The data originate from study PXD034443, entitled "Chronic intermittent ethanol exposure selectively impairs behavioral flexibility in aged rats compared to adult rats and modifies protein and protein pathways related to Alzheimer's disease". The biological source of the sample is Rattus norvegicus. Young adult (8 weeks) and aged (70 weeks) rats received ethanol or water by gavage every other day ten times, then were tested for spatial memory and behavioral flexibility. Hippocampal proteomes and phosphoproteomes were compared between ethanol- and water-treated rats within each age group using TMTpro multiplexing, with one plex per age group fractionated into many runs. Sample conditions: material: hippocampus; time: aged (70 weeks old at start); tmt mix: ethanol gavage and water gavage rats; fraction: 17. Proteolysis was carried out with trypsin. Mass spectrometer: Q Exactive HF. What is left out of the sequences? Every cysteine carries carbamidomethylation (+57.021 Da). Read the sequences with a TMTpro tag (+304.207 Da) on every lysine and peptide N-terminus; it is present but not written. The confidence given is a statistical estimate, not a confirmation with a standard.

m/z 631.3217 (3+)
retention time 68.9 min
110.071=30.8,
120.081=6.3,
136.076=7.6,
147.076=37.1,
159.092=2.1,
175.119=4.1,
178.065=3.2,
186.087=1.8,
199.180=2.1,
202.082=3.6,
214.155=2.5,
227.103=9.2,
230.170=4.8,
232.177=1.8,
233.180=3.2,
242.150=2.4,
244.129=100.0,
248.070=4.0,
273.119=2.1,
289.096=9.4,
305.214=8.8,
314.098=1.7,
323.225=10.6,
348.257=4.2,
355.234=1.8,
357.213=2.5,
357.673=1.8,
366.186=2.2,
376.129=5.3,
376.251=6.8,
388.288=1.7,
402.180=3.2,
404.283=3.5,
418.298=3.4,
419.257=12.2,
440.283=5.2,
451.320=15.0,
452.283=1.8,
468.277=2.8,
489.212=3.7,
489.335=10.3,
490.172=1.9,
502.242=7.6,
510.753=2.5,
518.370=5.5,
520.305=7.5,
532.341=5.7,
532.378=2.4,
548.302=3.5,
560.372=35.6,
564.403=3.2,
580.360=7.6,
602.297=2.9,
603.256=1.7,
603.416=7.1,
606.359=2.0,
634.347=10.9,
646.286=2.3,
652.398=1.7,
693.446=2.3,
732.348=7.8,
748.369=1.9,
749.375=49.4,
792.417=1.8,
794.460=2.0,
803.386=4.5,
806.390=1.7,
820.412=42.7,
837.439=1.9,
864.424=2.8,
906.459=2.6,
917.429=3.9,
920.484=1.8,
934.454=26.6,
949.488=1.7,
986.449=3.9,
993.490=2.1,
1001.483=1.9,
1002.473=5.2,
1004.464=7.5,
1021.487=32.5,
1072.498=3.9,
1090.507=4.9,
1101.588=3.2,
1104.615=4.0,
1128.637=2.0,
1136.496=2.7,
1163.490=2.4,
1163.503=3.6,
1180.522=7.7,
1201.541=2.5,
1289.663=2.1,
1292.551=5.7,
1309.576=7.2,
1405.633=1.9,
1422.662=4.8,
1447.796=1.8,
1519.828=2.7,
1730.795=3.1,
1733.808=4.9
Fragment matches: 147.08 (y1), 244.13 (y2), 357.21 (y3), 419.26 (b1), 520.31 (b2), 634.35 (b3), 749.38 (b4), 820.41 (b5), 934.45 (b6), 1021.49 (b7), 1309.58 (b9), 1422.66 (b10), 227.10 (y2-NH3), 732.35 (b4-NH3), 803.39 (b5-NH3), 917.43 (b6-NH3), 1004.46 (b7-NH3), 1163.50 (b8-H2O), 1292.55 (b9-NH3), 1405.63 (b10-NH3), 792.42 (a5), 906.46 (a6), 993.49 (a7), 186.09 (int AN), 202.08 (int NS), 214.16 (int QI-CO), 242.15 (int QI), 248.07 (int SC), 273.12 (int ANS), 289.10 (int CQ), 355.23 (int QII), 376.13 (int SCQ), 402.18 (int CQI), 489.21 (int SCQI), 490.17 (int NSCQ), 305.21 (cleaved tag)
Top candidate: NTNDANSCQIIIPQ
Reliability: very strong, 99%
Molecular formula: C72[13C]7H131N21[15N]2O28S
Intensity explained: 59%
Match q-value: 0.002
Termini: one end was not made by the enzyme
Residues whose order the peaks leave open: C8-Q9